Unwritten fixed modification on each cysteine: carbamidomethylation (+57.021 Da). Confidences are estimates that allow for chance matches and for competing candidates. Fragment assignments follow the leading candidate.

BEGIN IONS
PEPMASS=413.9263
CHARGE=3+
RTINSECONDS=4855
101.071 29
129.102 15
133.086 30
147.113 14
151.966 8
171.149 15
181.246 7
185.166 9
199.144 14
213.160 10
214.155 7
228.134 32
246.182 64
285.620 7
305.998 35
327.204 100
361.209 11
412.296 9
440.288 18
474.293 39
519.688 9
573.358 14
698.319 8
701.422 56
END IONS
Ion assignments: 147.113 is y1+, 246.182 is y2+, 361.209 is y3+, 474.293 is y4+, 573.358 is y5+, 701.422 is y7+, 199.144 is b2+, 327.204 is b3+, 440.288 is b4+, 129.102 is y1-H2O+, 171.149 is a2+, 412.296 is a4+, 185.166 is internal IV-CO, 213.160 is internal IV, 228.134 is internal VQ, 101.071 is Imm-Q
Candidate sequences:
- VVQIVGAVLDVK [confident, 99%]
Modified residues: none; Elemental formula: C57H102N14O16; Theoretical neutral mass: 1238.7598 Da; Error: -2.2 ppm; Intensity explained: 80%; Cleavages seen: 9 of 11; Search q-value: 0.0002; Protein match: ATP synthase subunit beta (atpD, Q180W5); Organism: Clostridioides difficile; Neutral mass: 1238.757 Da

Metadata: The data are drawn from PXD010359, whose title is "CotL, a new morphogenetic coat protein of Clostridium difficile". The biological material was derived from Clostridioides difficile 630. Digestion enzyme: trypsin. MS/MS on Q Exactive HF, fragmentation by HCD.